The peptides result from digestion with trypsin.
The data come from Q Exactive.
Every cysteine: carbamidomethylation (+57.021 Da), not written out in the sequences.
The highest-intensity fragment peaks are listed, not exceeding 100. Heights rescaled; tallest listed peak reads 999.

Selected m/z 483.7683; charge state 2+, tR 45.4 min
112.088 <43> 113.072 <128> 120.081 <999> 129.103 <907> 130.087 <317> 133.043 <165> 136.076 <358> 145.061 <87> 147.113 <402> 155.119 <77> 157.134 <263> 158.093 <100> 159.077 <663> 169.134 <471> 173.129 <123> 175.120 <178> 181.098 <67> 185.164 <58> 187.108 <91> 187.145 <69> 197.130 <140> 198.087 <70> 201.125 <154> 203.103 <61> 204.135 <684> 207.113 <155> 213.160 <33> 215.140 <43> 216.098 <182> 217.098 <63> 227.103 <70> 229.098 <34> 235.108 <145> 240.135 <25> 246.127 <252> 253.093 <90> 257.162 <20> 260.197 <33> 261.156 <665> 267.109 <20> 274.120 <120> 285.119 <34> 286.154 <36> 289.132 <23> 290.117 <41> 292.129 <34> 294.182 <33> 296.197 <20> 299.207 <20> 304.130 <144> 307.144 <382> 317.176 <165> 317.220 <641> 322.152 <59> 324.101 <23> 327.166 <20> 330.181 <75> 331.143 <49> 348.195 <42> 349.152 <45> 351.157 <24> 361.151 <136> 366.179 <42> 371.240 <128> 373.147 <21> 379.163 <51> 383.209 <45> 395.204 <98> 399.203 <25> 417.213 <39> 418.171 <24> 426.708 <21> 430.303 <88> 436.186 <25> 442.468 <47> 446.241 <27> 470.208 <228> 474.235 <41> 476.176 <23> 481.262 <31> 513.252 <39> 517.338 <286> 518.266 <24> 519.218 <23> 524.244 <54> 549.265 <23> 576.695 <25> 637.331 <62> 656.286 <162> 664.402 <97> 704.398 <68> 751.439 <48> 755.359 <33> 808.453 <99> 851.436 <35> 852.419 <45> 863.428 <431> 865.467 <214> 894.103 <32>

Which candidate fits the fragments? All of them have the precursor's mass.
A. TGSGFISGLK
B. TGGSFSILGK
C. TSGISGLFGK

Pick B, TGGSFSILGK.

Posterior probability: 0.99
Marked peaks:
imm F	120.081
y1-H2O	129.103
y1-NH3	130.087
y1	147.113
b2	159.077
y2-NH3	187.108
b3-H2O	198.087
y2	204.135
b3	216.098
internal-GSF-H2O	274.120
b4-H2O	285.119
internal-GSF	292.129
y3-H2O	299.207
y3	317.220
internal-FSI-H2O	330.181
internal-FSI	348.195
internal-GGSF	349.152
internal-GSFS	379.163
y4	430.303
y5	517.338
b6-H2O	519.218
y6	664.402
y7	751.439
y8	808.453
y9	865.467